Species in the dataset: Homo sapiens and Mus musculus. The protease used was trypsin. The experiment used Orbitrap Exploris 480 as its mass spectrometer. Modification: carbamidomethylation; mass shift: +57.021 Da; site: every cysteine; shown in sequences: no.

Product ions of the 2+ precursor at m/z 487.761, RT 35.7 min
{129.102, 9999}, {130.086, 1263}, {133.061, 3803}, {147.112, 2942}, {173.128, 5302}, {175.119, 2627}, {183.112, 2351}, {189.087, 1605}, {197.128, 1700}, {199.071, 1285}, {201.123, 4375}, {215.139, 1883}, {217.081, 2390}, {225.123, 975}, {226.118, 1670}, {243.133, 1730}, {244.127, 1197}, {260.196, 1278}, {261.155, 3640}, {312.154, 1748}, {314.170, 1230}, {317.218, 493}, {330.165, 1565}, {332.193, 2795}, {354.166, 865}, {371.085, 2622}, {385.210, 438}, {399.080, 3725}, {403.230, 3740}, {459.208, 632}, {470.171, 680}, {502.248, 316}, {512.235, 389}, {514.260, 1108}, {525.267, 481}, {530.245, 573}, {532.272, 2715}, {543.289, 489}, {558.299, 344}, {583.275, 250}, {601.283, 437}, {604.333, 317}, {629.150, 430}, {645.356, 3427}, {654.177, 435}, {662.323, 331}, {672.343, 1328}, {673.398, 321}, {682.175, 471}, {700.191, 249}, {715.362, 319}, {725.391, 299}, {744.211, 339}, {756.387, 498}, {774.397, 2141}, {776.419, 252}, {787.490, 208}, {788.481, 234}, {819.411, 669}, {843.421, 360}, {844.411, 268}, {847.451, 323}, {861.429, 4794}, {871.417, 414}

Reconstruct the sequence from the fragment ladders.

The 2+ precursor ion, m/z 487.761, has neutral mass 973.507 Da.

The y ions, taken from the C-terminus, build up from water plus a proton (19.018):
y1 147.112: +128.094 = K
y2 261.155: +114.043 = N
y3 332.193: +71.038 = A
y4 403.230: +71.037 = A
y5 532.272: +129.042 = E
y6 645.356: +113.084 = L/I
y7 774.397: +129.041 = E
y8 861.429: +87.032 = S
From: last y ion; to: whole peptide (MH+); difference: 113.09 = L/I

Starting from a proton (1.007), the b series reads from the N-terminus:
b2 201.123: +200.116 = a gap that fits L/I + S, or T + V (order open)
b3 330.165: +129.042 = E

Peptide: LSELEAANK | calculated mass: 973.508 Da. The masses do not tell L from I, so that choice is not read from the ladders.

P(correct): 99%
Fragment annotation:
y1-H2O: 129.10
y1-NH3: 130.09
y1: 147.11
a2: 173.13
b2-H2O: 183.11
internal SE-CO: 189.09
internal SE-H2O: 199.07
b2: 201.12
internal EL-CO: 215.14
internal SE: 217.08
internal EL-H2O: 225.12
internal EL: 243.13
y2-NH3: 244.13
y2: 261.16
b3-H2O: 312.15
internal LEA: 314.17
b3: 330.17
y3: 332.19
internal LEAA: 385.21
y4: 403.23
internal SELE: 459.21
y5-H2O: 514.26
y5: 532.27
y6: 645.36
y7-H2O: 756.39
y7: 774.40
y8-H2O: 843.42
y8-NH3: 844.41
y8: 861.43